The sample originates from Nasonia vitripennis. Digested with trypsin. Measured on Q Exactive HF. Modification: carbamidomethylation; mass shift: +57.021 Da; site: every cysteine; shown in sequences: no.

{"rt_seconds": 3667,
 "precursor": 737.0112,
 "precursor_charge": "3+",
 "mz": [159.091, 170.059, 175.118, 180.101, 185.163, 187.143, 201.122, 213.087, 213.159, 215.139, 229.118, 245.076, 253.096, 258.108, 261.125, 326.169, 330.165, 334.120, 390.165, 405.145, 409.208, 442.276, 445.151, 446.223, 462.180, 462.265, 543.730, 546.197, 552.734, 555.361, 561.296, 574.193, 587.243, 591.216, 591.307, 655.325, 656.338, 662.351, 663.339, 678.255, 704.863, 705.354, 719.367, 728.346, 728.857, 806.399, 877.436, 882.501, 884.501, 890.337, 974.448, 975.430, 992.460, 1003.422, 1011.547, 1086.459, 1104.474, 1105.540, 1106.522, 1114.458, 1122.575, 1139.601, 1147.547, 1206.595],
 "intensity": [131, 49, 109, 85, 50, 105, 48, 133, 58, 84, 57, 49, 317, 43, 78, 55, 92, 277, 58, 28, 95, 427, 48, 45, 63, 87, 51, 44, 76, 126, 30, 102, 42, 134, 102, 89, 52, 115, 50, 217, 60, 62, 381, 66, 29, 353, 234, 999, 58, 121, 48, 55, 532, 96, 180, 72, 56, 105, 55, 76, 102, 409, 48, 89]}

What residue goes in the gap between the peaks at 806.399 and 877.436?
The gap is 71.037, which matches alanine (A), residue mass 71.037.

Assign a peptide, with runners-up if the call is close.
LM[+15.9949]ECQPDITIDASGAESSIR (confident)

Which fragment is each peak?
175.118,y1
258.108,internal GAE
261.125,b2
326.169,b3-CH4SO
330.165,internal DIT
390.165,b3
462.265,y4
591.307,y5
655.325,internal PDITID
662.351,y6
678.255,b5
719.367,y7
806.399,y8
877.436,y9
890.337,b7
974.448,y10-H2O
975.430,y10-NH3
992.460,y10
1003.422,b8
1086.459,b9-H2O
1104.474,b9
1105.540,y11
1206.595,y12
Likely co-fragmented peptide: WM[+15.9949]QEPTEIPGLR (2+, m/z 736.86): b2 334.120, y4 442.276, b3 462.180, y5 555.361, y8 882.501, y9 1011.547, y10 1139.601